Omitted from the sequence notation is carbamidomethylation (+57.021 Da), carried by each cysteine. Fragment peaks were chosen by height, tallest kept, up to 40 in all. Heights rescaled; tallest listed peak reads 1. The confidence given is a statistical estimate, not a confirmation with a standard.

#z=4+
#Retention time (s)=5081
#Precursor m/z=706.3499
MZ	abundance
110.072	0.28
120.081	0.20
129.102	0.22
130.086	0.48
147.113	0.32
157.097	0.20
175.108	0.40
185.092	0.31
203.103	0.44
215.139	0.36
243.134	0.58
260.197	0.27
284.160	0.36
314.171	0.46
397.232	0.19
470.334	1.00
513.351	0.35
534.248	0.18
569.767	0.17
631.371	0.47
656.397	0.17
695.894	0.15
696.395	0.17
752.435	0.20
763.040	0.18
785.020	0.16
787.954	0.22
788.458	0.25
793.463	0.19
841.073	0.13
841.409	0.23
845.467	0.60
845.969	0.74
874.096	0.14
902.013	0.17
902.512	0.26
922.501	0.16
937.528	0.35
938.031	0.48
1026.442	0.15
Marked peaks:
* 147.113 = y1
* 260.197 = y2
* 470.334 = y4
* 656.397 = y6
* 793.463 = y7
* 397.232 = y7^2
* 922.501 = y8
* 763.040 = y20^3
* 841.073 = y22^3
* 874.096 = y23^3
* 203.103 = b2
* 534.248 = b10^2
* 569.767 = b11^2
* 785.020 = b21^3
* 129.102 = y1-H2O
* 130.086 = y1-NH3
* 185.092 = b2-H2O
* 284.160 = b3-H2O
* 175.108 = a2
* 215.139 = LE-CO internal
* 243.134 = LE internal
* 110.072 = H immonium
* 120.081 = F immonium
* 841.409 = y22^3 isotope
Possible peptides: {"TTVAYHEAGHAVCGWFLEHADPLLK": "90%"}
Modified residues: only the fixed ones; Chemical formula: C129H188N34O36S; Theoretical neutral mass: 2821.3646 Da; Mass error: +2.1 ppm; Backbone bonds with an ion: 11 of 24; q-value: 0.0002; Protein: Atp-dependent metallopeptidase hfl (A0A0F7STH1); Residues: 596-620; Taxon: Phaffia rhodozyma; Observed mass: 2821.370 Da; Order taken from the database: A4-Y5, H6-H10, V12-L17, A20-D21, P22-L23

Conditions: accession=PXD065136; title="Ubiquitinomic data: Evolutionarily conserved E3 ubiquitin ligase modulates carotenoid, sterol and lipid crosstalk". Taxonomy: Phaffia rhodozyma. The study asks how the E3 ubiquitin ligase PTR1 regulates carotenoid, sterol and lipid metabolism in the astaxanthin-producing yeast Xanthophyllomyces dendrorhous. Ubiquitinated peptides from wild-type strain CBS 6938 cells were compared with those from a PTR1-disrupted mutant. Experimental condition: strain: CBS 6938; material: cells; time: 12 h culture; extract: K-ε-GG ubiquitin remnant peptide enrichment. The peptides result from digestion with trypsin. Run on Q Exactive HF-X, fragmented with HCD.